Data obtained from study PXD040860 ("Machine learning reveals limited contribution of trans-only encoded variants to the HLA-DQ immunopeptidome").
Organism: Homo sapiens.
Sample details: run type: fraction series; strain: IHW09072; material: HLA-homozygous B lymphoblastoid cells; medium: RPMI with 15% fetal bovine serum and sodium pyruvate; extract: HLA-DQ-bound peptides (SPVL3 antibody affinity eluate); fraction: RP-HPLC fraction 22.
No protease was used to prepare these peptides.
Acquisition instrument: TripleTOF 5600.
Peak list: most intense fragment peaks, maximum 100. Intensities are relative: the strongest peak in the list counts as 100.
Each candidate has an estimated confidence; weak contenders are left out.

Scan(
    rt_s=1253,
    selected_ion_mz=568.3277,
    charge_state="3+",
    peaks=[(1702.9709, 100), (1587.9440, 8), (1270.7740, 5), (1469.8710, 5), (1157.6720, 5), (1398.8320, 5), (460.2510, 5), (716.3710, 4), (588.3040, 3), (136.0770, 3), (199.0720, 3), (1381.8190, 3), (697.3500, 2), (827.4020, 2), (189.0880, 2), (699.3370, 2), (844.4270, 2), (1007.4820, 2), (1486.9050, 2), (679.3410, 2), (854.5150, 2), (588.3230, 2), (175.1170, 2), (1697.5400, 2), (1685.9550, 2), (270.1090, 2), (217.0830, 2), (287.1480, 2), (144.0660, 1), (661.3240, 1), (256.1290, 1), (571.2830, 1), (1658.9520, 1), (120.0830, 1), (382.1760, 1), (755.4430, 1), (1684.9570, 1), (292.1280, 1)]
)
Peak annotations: [(175.1170, "y1"), (1486.9050, "y12"), (1587.9440, "y13"), (217.0830, "b2"), (755.4430, "y6-NH3"), (854.5150, "y7-NH3"), (1157.6720, "y9-NH3"), (1270.7740, "y10-NH3"), (1398.8320, "y11-NH3"), (1469.8710, "y12-NH3"), (199.0720, "b2-H2O"), (270.1090, "b3-H2O"), (189.0880, "a2"), (1702.9709, "precursor"), (120.0830, "immonium F")]
Top candidate: DTAQIFRVNLRTLR, weak, 60%